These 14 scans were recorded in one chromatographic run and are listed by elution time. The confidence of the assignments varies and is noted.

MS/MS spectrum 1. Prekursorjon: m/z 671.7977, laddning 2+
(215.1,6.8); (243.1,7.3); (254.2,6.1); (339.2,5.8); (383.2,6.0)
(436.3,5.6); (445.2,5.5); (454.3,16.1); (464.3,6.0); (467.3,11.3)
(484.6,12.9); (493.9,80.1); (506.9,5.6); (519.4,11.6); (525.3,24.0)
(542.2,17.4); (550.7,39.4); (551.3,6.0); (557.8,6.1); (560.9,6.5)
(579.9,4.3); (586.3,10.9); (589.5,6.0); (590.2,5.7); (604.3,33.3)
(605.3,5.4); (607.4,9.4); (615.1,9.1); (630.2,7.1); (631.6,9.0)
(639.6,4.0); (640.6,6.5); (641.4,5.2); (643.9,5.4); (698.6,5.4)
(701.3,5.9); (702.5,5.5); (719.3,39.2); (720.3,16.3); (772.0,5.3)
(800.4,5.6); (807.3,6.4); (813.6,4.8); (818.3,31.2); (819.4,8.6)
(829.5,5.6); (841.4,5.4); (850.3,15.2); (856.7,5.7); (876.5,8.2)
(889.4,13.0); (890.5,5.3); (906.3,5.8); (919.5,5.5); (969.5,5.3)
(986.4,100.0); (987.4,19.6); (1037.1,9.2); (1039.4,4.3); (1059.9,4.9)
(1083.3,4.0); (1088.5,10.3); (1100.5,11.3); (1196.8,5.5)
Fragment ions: 986.4 is y8, 493.9 is y8²⁺, 550.7 is y9²⁺, 719.3 is y5, 604.3 is y4, 818.3 is y6, 525.3 is b5, 987.4 is y8 isotope, 720.3 is y5 isotope, 454.3 is b4, 889.4 is y7, 1100.5 is y9, 467.3 is y3, 586.3 is y4-H2O, 607.4 is b6-NH3 or y10²⁺, 819.4 is y6 isotope, 876.5 is b8, 243.1 is b2, 215.1 is a2, 701.3 is y5-H2O, 339.2 is b3-H2O, 800.4 is y6-H2O, 436.3 is b4-H2O, 445.2 is y7²⁺, 605.3 is y4 isotope, 890.5 is y7 isotope, 969.5 is y8-NH3
Peptide call: (+27.99)-TINPAVDHC(+57.02)C(+57.02)K 85%
PTMs: formylation on the N-terminus, carbamidomethylation on C9 and carbamidomethylation on C10
Protein match: Afamin (AFM, P43652)

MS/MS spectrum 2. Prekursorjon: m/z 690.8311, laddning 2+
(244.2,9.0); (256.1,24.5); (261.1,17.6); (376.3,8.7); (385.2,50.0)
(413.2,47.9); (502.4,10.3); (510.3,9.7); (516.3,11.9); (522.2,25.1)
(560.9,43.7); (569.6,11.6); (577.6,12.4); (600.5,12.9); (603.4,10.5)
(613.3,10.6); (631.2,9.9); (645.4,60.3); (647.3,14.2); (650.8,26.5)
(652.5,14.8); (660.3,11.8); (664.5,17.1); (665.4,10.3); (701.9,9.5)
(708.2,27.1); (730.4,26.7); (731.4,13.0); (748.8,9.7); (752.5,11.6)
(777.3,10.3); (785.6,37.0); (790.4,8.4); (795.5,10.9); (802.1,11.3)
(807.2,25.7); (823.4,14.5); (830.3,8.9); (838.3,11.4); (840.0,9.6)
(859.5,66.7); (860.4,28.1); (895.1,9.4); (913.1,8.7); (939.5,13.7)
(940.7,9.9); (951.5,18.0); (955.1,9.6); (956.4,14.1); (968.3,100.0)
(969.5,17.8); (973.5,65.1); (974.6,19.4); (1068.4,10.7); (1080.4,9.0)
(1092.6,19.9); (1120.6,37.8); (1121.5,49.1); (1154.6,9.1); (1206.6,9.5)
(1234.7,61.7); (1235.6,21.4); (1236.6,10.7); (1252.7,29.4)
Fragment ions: 968.3 is y8, 859.5 is b7, 973.5 is b8, 1234.7 is b10, 385.2 is a3, 413.2 is b3, 560.9 is b9²⁺, 1120.6 is b9, 860.4 is b7 isotope, 708.2 is y6, 730.4 is b6, 522.2 is y4, 256.1 is a2, 1235.6 is b10 isotope, 974.6 is b8 isotope, 951.5 is y8-NH3, 969.5 is y8 isotope, 261.1 is y2, 956.4 is b8-NH3, 731.4 is b6 isotope, 510.3 is b4, 1080.4 is y9-NH3, 244.2 is y2-NH3
Peptide call: (+27.99)-RVEPYGENFNK 65%

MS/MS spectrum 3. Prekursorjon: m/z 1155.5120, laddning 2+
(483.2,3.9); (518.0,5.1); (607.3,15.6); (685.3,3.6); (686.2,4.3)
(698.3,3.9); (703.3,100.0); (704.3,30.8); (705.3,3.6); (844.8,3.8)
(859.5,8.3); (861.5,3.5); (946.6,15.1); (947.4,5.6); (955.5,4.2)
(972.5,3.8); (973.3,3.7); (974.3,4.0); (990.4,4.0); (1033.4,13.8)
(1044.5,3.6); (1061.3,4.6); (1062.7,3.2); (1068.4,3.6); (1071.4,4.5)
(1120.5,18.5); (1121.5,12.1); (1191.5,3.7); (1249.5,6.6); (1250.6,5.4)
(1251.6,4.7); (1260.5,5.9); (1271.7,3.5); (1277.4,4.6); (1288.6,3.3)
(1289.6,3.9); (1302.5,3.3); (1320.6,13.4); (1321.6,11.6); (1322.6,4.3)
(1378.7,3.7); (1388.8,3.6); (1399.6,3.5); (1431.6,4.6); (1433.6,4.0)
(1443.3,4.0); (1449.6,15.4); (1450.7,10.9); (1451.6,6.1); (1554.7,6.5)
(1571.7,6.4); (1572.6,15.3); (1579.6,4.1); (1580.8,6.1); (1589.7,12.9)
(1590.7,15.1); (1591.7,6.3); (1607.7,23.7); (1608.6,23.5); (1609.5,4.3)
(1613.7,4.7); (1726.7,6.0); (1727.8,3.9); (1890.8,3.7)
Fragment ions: 703.3 is y7, 704.3 is y7 isotope, 1607.7 is b14, 1608.6 is b14 isotope, 1120.5 is y12, 1449.6 is y15, 1590.7 is b14-NH3, 946.6 is y10, 1033.4 is y11 or a8, 1320.6 is y14, 1589.7 is b14-H2O, 1121.5 is y12 isotope, 1321.6 is y14 isotope, 1450.7 is y15 isotope, 859.5 is y9, 1591.7 is b14-NH3 isotope, 1451.6 is b12, 1726.7 is y17, 1260.5 is b10-NH3, 947.4 is y10 isotope, 1277.4 is b10, 1431.6 is y15-H2O, 686.2 is y7-NH3, 1433.6 is b12-H2O, 990.4 is b7, 1727.8 is y17 isotope, 698.3 is b5, 972.5 is b7-H2O, 685.3 is y7-H2O, 1044.5 is b8-NH3, 861.5 is b6
Peptide call: (+27.99)-KYTYNYEAESSSGVPGTADSR 80%; K(+27.99)YTYNYEAESSSGVPGTADSR 5%
Too few site-determining ions to place the modification firmly.
Protein match: Apolipoprotein B-100 (APOB, P04114)

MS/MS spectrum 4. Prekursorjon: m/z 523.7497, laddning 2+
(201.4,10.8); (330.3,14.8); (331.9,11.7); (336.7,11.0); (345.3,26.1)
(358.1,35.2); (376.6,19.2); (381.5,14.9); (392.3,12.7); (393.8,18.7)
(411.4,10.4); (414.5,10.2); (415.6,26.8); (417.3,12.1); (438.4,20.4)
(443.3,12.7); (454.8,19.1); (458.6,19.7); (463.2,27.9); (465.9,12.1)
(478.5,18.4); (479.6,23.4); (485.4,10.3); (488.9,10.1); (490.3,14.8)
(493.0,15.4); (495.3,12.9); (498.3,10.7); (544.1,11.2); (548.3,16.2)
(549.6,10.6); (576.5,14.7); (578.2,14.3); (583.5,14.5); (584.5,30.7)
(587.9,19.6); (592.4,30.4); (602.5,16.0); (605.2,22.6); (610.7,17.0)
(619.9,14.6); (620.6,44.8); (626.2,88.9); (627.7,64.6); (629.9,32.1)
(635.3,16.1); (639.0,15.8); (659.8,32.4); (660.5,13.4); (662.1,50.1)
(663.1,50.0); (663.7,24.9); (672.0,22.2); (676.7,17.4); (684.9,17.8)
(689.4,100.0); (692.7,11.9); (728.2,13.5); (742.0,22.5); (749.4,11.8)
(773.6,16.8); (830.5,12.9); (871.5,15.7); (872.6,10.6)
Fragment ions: nothing assigned
Peptide call: unknown

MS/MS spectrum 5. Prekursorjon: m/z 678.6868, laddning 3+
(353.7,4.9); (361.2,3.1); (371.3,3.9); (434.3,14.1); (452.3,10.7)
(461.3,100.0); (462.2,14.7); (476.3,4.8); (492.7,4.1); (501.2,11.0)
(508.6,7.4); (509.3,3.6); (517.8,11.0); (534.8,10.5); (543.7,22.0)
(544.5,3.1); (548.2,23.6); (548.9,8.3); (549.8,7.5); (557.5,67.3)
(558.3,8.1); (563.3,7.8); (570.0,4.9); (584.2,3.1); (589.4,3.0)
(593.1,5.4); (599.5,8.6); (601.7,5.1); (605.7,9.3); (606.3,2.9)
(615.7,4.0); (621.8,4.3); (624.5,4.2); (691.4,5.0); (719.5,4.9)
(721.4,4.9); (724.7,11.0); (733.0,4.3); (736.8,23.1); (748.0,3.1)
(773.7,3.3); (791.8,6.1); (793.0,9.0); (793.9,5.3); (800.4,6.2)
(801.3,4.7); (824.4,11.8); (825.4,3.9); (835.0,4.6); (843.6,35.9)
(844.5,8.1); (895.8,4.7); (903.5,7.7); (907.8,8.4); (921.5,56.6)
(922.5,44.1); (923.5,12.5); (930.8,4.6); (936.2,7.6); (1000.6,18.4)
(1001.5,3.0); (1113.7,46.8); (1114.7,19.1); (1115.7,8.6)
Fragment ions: 921.5 is b17-H2O²⁺, 548.2 is b5, 1000.6 is y8, 824.4 is b15²⁺, 517.8 is b10²⁺, 724.7 is b13²⁺ or y6, 599.5 is b11²⁺, 548.9 is y9-H2O²⁺, 719.5 is b7, 1001.5 is y8 isotope
Peptide call: PYSTVGNSNNYLHLSVLR 95%
PTMs: none
Protein match: Complement C3 (C3, P01024)

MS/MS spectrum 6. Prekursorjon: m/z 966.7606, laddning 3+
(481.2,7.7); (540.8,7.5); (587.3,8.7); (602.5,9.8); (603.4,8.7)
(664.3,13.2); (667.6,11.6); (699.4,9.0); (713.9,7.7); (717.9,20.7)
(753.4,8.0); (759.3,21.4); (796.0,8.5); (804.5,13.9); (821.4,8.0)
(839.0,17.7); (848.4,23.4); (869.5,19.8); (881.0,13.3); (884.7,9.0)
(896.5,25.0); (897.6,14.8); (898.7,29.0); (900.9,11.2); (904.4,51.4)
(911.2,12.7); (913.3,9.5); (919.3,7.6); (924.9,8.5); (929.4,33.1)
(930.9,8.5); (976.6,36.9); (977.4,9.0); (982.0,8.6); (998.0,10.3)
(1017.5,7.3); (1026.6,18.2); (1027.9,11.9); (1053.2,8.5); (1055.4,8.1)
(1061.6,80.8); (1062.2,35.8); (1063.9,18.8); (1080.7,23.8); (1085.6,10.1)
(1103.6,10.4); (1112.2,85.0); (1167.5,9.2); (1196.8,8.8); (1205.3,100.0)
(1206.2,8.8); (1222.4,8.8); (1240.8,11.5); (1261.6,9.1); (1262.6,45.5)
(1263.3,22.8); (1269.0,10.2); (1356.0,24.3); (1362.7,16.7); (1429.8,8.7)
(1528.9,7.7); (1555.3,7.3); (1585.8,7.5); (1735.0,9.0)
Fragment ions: 1205.3 is y24²⁺, 1112.2 is y22²⁺, 1061.6 is y21²⁺, 904.4 is y26³⁺, 1262.6 is y25²⁺, 976.6 is y19²⁺, 929.4 is b9-H2O, 896.5 is y18²⁺, 1356.0 is y26²⁺, 1080.7 is y11, 848.4 is b8, 759.3 is b7-H2O, 717.9 is y14²⁺, 869.5 is y9, 1063.9 is b20²⁺, 839.0 is y17²⁺, 1362.7 is b27²⁺, 1240.8 is y12, 900.9 is b17-H2O²⁺, 602.5 is y6, 1222.4 is b11, 753.4 is y15²⁺, 540.8 is y11²⁺
Peptide call: GMWDGETAVC(+57.02)DNGAGHC(+57.02)PNPGISLGAVR 99%
PTMs: carbamidomethylation on C10 and carbamidomethylation on C17
Protein match: Complement C2 (C2, P06681)

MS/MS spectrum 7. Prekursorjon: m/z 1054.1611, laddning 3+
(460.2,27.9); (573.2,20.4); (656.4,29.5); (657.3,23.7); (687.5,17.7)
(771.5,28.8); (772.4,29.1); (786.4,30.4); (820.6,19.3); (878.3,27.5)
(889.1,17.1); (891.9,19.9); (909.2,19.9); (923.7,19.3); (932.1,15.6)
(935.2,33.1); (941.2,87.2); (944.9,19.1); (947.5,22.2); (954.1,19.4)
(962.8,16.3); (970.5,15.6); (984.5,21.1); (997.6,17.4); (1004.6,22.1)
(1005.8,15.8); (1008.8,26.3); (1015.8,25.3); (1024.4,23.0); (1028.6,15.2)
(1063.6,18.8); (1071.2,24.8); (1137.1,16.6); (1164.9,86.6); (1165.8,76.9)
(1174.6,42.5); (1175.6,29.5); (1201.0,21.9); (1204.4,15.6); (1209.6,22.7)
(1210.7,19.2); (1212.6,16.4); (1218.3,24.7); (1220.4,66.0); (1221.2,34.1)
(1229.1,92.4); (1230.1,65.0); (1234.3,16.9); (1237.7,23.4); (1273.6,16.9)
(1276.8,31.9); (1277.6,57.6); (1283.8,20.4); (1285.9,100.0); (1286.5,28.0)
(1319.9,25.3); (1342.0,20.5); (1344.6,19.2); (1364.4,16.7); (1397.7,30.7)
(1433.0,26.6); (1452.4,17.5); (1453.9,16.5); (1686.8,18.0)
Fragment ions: 1285.9 is y22²⁺, 1229.1 is y21²⁺, 1164.9 is y20²⁺, 1174.6 is y9, 935.2 is b17-H2O²⁺, 1276.8 is y22-H2O²⁺, 656.4 is y5, 1175.6 is y9 isotope, 771.5 is y6, 460.2 is b4-NH3, 1342.0 is y23²⁺, 909.2 is y15²⁺, 1344.6 is y11, 997.6 is y8-NH3, 1273.6 is y10
Peptide call: QGYQLIEGNQVLHSFTAVC(+57.02)QDDGTWHR selected as M+1 85%
PTMs: carbamidomethylation on C19
Protein match: Complement C1r subcomponent (C1R, P00736)

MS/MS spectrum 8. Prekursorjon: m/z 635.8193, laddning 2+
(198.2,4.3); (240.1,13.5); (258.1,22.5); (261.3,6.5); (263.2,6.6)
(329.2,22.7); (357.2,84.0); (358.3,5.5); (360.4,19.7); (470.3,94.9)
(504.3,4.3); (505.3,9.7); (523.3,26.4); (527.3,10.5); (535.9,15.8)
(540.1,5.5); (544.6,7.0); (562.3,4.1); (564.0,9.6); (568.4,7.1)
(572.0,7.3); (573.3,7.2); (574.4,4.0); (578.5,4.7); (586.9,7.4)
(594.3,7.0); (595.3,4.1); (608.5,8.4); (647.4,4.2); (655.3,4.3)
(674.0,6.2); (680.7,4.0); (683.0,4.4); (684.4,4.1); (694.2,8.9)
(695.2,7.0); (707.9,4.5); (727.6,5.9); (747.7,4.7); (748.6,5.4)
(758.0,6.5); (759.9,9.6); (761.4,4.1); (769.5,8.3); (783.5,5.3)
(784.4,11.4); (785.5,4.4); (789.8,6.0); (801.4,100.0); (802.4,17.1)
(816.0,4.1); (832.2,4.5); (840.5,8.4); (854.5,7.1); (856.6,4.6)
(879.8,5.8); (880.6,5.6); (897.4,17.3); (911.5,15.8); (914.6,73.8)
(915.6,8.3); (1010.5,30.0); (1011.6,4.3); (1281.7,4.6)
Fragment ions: 801.4 is y6, 470.3 is b5, 357.2 is b4, 914.6 is y7, 1010.5 is b9, 523.3 is y4, 329.2 is a4, 258.1 is b3, 360.4 is y3, 897.4 is y7-NH3, 802.4 is y6 isotope, 535.9 is y9²⁺, 911.5 is b8, 240.1 is b3-H2O, 784.4 is y6-NH3, 505.3 is y4-H2O, 915.6 is y7 isotope, 261.3 is y2, 358.3 is b4 isotope, 783.5 is y6-H2O, 785.5 is y6-NH3 isotope, 1011.6 is b9 isotope
Peptide call: (+27.99)-ATGVLYDYVNK 90%
PTMs: formylation on the N-terminus
Protein match: Apolipoprotein B-100 (APOB, P04114)

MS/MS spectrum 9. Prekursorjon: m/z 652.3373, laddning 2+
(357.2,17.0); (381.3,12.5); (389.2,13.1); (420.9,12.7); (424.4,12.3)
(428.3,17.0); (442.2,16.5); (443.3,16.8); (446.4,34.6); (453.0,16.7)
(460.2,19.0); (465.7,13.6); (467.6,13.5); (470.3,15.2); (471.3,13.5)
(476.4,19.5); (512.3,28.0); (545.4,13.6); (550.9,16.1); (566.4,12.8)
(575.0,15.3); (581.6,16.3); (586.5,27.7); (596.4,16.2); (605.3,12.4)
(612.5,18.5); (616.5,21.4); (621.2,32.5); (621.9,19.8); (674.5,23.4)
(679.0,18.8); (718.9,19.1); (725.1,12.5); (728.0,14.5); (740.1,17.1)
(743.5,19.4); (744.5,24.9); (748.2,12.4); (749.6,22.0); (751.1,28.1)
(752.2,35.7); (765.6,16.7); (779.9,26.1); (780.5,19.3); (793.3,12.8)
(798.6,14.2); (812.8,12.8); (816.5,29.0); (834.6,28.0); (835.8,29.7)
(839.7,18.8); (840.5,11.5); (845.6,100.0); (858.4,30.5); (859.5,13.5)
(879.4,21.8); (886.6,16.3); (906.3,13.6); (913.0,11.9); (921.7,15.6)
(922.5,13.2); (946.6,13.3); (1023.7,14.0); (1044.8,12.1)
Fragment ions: 446.4 is y4, 858.4 is b7, 834.6 is y7, 674.5 is y6, 357.2 is b3, 470.3 is b4, 545.4 is y5, 859.5 is b7 isotope, 389.2 is y3
Peptide call: (+27.99)-TLNIC(+57.02)EVGTIR 90%
PTMs: formylation on the N-terminus and carbamidomethylation on C5
Protein match: Complement component C6 (C6, P13671)

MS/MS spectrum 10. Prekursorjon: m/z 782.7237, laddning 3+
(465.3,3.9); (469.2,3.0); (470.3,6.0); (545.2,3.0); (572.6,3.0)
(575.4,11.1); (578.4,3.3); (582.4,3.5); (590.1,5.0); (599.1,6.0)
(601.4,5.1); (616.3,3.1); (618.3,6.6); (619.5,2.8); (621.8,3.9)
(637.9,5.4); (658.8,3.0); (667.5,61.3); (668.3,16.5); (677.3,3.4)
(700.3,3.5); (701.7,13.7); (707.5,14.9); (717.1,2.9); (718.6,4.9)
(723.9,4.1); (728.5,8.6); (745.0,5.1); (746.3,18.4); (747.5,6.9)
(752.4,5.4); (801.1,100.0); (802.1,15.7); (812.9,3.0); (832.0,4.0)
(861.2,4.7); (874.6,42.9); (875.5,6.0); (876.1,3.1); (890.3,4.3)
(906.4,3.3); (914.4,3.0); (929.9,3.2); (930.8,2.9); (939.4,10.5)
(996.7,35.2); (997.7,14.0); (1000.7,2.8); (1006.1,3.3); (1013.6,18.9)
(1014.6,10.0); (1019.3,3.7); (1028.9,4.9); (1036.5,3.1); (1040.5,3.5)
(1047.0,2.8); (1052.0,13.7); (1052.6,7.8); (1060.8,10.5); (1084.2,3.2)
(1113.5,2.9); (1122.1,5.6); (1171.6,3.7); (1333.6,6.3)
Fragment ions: 801.1 is y15²⁺, 667.5 is y12²⁺, 874.6 is y16²⁺, 996.7 is y18²⁺, 1013.6 is b9, 746.3 is b6, 707.5 is y19³⁺, 701.7 is y19-H2O³⁺ or y19-NH3³⁺, 575.4 is y10²⁺, 1060.8 is y19²⁺, 939.4 is y8, 1014.6 is b9 isotope, 728.5 is b6-H2O, 1333.6 is y12, 752.4 is y14²⁺, 723.9 is y13²⁺, 700.3 is y5
Peptide call: LLQDEFPGIPSPLD(-18.01)AAVEC(+57.02)HR 85%
PTMs: dehydration on D14 and carbamidomethylation on C19
Protein match: Hemopexin (HPX, P02790)

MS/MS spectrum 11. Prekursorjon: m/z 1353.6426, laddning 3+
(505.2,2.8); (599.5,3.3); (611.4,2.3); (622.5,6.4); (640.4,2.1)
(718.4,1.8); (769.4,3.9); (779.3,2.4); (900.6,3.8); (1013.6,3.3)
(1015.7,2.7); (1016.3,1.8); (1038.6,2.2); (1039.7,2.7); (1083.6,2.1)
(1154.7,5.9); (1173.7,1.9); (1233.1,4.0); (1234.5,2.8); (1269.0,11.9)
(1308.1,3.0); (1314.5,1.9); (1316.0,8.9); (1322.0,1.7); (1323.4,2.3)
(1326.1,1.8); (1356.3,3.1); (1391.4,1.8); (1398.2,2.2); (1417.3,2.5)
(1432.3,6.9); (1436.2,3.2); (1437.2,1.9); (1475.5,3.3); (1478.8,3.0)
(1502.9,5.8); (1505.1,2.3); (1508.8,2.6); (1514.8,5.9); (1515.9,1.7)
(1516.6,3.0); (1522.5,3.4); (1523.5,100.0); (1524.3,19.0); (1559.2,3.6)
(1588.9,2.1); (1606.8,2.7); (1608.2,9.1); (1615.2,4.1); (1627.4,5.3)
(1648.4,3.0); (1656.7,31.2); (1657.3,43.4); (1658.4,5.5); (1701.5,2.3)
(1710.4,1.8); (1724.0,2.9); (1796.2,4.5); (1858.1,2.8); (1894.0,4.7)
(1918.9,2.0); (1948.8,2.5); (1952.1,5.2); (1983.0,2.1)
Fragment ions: 1523.5 is y27²⁺, 1656.7 is y30²⁺, 1269.0 is y22²⁺, 1608.2 is y29²⁺, 1316.0 is y35³⁺, 622.5 is y5, 769.4 is y6, 900.6 is b8, 599.5 is b5, 1013.6 is b9, 1508.8 is y13-H2O, 1038.6 is y9, 1588.9 is b29²⁺, 1083.6 is y18²⁺
Peptide call: LLQDEFPGIPSPLDAAVEC(+57.02)HRGEC(+57.02)QAEGVLFFQGDR selected as M+1 90%
PTMs: carbamidomethylation on C19 and carbamidomethylation on C24
Protein match: Hemopexin (HPX, P02790)

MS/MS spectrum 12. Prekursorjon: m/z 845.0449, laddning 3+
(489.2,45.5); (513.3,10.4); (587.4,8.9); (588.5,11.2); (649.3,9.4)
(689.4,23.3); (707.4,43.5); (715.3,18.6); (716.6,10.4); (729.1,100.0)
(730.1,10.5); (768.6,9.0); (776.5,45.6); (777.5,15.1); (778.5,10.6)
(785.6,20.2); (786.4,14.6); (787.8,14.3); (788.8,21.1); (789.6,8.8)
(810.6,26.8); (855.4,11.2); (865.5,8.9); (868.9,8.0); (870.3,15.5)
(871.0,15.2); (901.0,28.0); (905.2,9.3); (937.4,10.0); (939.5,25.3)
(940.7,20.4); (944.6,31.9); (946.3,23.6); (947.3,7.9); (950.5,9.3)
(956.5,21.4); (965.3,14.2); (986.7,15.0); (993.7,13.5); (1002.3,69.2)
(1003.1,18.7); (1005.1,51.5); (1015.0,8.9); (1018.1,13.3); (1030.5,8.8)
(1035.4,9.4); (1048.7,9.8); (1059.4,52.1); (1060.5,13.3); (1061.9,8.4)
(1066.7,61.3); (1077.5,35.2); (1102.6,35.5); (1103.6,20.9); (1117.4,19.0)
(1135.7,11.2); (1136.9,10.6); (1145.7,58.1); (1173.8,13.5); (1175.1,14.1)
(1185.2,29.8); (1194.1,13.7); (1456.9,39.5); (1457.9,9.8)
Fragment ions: 729.1 is y12²⁺, 1002.3 is y17²⁺, 1066.7 is y18²⁺, 1145.7 is y20²⁺, 1059.4 is b11-H2O, 776.5 is y7, 489.2 is y4, 707.4 is b14-H2O²⁺, 1456.9 is y12, 1102.6 is y9, 1077.5 is b11, 944.6 is y16²⁺, 1185.2 is b22-H2O²⁺, 901.0 is y15²⁺, 939.5 is y8, 946.3 is b10-H2O, 689.4 is y6, 1103.6 is y9 isotope, 785.6 is y13²⁺, 715.3 is b8-H2O, 777.5 is y7 isotope, 1194.1 is b22²⁺, 1060.5 is b11-H2O isotope, 588.5 is y5, 1135.7 is b21-H2O²⁺, 716.6 is b14²⁺, 513.3 is b6-H2O, 1457.9 is y12 isotope, 865.5 is y14²⁺, 947.3 is b10-H2O isotope
Peptide call: S(+27.99)GAGTEDSAC(+57.02)IPWAYYSTVDQVK 30%; (+27.99)-SGAGTEDSAC(+57.02)IPWAYYSTVDQVK 20%; SGAGT(+27.99)EDSAC(+57.02)IPWAYYSTVDQVK 10%
Too few site-determining ions to place the modification firmly.

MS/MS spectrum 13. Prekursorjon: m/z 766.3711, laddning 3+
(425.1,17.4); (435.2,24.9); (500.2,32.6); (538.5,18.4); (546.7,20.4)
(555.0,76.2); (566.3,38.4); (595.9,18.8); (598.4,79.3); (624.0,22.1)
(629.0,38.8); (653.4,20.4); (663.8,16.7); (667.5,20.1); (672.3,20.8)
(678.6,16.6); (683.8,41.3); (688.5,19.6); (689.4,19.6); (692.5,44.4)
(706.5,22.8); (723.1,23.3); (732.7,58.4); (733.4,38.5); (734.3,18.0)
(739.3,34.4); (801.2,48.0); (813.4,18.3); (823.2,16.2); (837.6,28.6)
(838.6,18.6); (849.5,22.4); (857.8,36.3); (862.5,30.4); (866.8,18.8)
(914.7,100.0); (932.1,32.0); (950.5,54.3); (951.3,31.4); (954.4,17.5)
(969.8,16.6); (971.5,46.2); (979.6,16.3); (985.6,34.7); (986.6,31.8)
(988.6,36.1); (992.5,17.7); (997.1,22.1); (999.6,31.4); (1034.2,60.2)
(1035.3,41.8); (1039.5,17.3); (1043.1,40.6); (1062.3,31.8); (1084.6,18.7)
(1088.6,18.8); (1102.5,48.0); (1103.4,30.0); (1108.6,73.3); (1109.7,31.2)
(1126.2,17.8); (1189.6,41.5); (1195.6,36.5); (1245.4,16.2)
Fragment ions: 598.4 is y9²⁺, 555.0 is y8²⁺, 1108.6 is y8, 1102.5 is b11, 971.5 is b10, 692.5 is y11²⁺, 1189.6 is b12, 1043.1 is y18²⁺, 566.3 is y4, 1195.6 is y9, 988.6 is b18²⁺, 932.1 is b17²⁺, 1062.3 is b19²⁺, 1109.7 is y8 isotope, 1103.4 is b11 isotope, 435.2 is y3, 672.3 is b7, 813.4 is y13²⁺, 663.8 is y10²⁺, 979.6 is b18-H2O²⁺
Peptide call: IVEGSDAEIGMSPW(+31.99)QVMLFR 35%

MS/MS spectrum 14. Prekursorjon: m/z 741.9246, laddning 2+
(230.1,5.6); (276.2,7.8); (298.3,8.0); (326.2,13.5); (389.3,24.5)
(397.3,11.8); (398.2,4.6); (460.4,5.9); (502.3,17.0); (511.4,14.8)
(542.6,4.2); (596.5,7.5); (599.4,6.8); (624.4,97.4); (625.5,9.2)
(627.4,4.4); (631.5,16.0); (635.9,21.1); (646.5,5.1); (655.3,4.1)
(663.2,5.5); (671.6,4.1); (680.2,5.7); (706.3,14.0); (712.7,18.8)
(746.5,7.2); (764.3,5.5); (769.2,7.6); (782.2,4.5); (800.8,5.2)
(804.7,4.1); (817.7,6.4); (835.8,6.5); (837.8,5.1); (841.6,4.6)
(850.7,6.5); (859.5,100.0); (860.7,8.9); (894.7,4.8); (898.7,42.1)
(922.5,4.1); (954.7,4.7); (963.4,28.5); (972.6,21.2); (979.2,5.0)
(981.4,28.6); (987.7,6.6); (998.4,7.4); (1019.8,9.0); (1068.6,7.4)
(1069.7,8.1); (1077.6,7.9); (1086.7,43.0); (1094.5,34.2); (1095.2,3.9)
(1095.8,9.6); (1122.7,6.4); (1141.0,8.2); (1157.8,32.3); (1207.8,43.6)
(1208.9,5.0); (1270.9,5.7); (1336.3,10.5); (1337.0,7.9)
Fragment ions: 859.5 is y7, 624.4 is b6, 1207.8 is b11, 1086.7 is y9, 1094.5 is b10, 1157.8 is y10, 981.4 is b9, 963.4 is b9-H2O, 389.3 is y3, 972.6 is y8, 635.9 is y11²⁺, 502.3 is y4, 631.5 is y5, 511.4 is b5, 326.2 is b3, 397.3 is b4, 625.5 is b6 isotope, 860.7 is y7 isotope, 1069.7 is y9-NH3, 298.3 is a3, 1077.6 is b10-NH3, 276.2 is y2, 596.5 is a6, 1068.6 is y9-H2O, 746.5 is y6, 1270.9 is y11, 1208.9 is b11 isotope, 954.7 is y8-H2O, 841.6 is y7-H2O, 671.6 is y12²⁺
Peptide call: (+27.99)-IAIANIIDEIIEK 90%
PTMs: formylation on the N-terminus
Protein match: Apolipoprotein B-100 (APOB, P04114)

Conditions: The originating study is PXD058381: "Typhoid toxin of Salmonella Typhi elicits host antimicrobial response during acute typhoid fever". Material from Homo sapiens was analysed. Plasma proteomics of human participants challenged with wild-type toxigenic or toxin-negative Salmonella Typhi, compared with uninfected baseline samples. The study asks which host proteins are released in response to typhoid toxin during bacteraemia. Sample details: material: blood plasma, immunodepleted of 14 abundant proteins. Enzyme: trypsin. The instrument was LTQ Orbitrap Elite, and the fragmentation method was CID. Low-resolution MS/MS; allow 0.5 m/z on fragment masses.